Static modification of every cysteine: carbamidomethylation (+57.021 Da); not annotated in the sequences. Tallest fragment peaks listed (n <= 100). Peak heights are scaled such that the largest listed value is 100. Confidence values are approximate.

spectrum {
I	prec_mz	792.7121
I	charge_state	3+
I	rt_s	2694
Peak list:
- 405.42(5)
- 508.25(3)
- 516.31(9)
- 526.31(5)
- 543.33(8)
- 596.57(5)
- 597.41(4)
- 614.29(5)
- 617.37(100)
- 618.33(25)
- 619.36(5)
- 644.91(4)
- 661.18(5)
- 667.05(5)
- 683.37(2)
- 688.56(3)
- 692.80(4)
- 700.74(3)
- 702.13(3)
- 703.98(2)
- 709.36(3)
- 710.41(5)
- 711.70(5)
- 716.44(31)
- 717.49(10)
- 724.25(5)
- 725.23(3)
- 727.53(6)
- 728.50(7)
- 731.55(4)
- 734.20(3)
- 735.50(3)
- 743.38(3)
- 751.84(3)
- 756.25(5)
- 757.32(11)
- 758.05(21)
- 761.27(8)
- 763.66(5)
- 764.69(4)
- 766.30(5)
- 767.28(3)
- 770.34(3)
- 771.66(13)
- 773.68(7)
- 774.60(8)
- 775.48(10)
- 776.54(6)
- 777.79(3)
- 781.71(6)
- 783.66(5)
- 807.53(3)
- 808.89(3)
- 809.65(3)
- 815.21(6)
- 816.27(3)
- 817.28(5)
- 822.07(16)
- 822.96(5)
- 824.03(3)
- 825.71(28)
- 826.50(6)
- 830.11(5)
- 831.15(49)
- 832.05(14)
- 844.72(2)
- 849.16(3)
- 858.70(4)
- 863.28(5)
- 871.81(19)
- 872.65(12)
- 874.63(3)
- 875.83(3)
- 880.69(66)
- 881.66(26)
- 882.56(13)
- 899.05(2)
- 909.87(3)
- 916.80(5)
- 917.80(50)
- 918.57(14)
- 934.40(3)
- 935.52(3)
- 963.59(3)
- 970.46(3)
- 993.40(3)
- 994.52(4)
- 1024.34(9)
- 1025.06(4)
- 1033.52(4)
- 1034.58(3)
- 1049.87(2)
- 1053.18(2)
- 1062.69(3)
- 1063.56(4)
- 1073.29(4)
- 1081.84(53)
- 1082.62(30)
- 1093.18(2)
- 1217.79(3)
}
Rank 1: TLDNVAIAEEEKM(+15.99)EAVPDTER
Conf.: 99%
Could also be: none
Formula: C98H162N26O40S; Precursor mass error: -0.7 ppm; Explained intensity: 51%; Bond coverage: 8 of 20; From protein: (E3-independent) E2 ubiquitin-conjugating enzyme UBE2O (Ube2o, Q6ZPJ3); Measured neutral mass: 2375.114 Da; Order not shown by the fragments: T1-L2, N4-V5, A8-K12, M13-A15, P17-R21
Ions assigned: 543.33 (b(5)); 614.29 (b(6)); 617.37 (y(5)); 618.33 (y(5) iso1); 716.44 (y(6)); 717.49 (y(6) iso1); 727.53 (b(7)); 822.07 (b(15)-H2O^2); 825.71 (y(14)^2); 831.15 (b(15)^2); 871.81 (b(16)-H2O^2 or b(16)-NH3^2); 880.69 (b(16)^2); 917.80 (y(16)^2); 1024.34 (y(18)^2); 1063.56 (y(9)); 1081.84 (y(19)^2)

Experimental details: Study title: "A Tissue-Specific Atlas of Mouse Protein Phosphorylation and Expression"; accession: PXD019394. The origin of the sample is Mus musculus. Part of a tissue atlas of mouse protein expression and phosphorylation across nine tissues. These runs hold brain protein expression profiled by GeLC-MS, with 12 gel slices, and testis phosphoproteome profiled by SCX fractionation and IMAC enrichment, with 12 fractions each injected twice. Conditions of this sample: run type: fraction series; material: brain; extract: whole proteome, in-gel tryptic digest; fraction: 3. Peptides were generated by digestion with trypsin. Fragmentation was carried out by CID, with LTQ Orbitrap as the instrument. Fragment m/z values are accurate only to about 0.5.